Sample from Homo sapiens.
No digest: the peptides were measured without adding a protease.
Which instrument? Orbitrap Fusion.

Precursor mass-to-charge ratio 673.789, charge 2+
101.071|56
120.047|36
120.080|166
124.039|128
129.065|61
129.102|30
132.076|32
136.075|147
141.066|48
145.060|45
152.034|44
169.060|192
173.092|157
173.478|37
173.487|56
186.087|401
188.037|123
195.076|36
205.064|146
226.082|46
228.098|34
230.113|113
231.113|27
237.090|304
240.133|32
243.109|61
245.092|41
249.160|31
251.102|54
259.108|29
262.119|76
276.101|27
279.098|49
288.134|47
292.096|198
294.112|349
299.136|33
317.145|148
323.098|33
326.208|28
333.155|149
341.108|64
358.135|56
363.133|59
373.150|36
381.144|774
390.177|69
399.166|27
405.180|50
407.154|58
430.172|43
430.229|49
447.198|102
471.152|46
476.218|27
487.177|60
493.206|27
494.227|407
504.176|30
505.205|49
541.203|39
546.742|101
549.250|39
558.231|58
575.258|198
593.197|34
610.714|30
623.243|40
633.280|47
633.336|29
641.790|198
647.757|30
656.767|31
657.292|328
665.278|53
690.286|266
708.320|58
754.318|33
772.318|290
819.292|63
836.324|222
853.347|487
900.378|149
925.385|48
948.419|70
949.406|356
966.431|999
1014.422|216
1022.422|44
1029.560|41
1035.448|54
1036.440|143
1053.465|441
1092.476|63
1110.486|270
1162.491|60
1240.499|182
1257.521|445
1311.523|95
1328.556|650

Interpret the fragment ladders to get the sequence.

The precursor ion at m/z 673.789 carries charge 2+, so its neutral mass is 1345.563 Da.

y series | from C-terminus | start H2O + H+ (19.018):
y2 237.090: +218.072 = a gap that fits A + M(+15.99), or M + S (order open)
y3 294.112: +57.022 = G
y4 381.144: +87.032 = S
y5 494.227: +113.083 = L/I
y6 657.292: +163.065 = Y
y7 772.318: +115.026 = D
y8 900.378: +128.060 = Q
y9 1014.422: +114.044 = N
Remaining mass between the last y ion and MH+: 332.15 = unidentified residues

From the N-terminus, the b series, with one proton (1.007) as its origin:
b2 186.087: +185.080 = a gap that fits A + N, or G + Q (order open)
b3 333.155: +147.068 = F
b4 447.198: +114.043 = N
b5 575.258: +128.060 = Q
b6 690.286: +115.028 = D
b7 853.347: +163.061 = Y
b8 966.431: +113.084 = L/I
b9 1053.465: +87.034 = S
b10 1110.486: +57.021 = G
b11 1257.521: +147.035 = M(+15.99)
Delta (MH+ - H2O - last b): 71.04 = A

Reading, N- to C-terminus: {185.080}FNQDYLSGM[+15.9949]A (unresolved stretches are given as masses). Leu and Ile weigh the same, so both are written L.

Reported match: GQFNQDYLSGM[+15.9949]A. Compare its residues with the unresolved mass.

185.080 = GQ (calculated 185.080)
The whole peptide comes to 1345.561 Da, against 1345.563 measured.

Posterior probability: 99%
Identified fragments:
* 101.071 = Imm-Q
* 120.080 = Imm-F
* 136.075 = Imm-Y
* 145.060 = int. SG
* 169.060 = b2-NH3
* 173.092 = y2-CH4SO
* 186.087 = b2
* 205.064 = int. GM[+15.9949]
* 230.113 = y3-CH4SO
* 237.090 = y2
* 243.109 = int. NQ
* 251.102 = int. DY-CO
* 262.119 = int. FN
* 276.101 = y3-H2O
* 279.098 = int. DY
* 292.096 = int. SGM[+15.9949]
* 294.112 = y3
* 317.145 = y4-CH4SO
* 333.155 = b3
* 358.135 = int. NQD
* 363.133 = y4-H2O
* 381.144 = y4
* 390.177 = int. QFN
* 405.180 = int. LSGM[+15.9949]
* 407.154 = int. QDY
* 430.172 = b4-NH3
* 430.229 = y5-CH4SO
* 447.198 = b4
* 476.218 = y5-H2O
* 494.227 = y5
* 505.205 = int. FNQD
* 558.231 = b5-NH3
* 575.258 = b5
* 641.790 = parent-CH4SO++
* 657.292 = y6
* 665.278 = parent-NH3++
* 690.286 = b6
* 708.320 = y7-CH4SO
* 772.318 = y7
* 836.324 = b7-NH3
* 853.347 = b7
* 900.378 = y8
* 948.419 = b8-H2O
* 949.406 = b8-NH3
* 966.431 = b8
* 1014.422 = y9
* 1035.448 = b9-H2O
* 1036.440 = b9-NH3
* 1053.465 = b9
* 1092.476 = b10-H2O
* 1110.486 = b10
* 1240.499 = b11-NH3
* 1257.521 = b11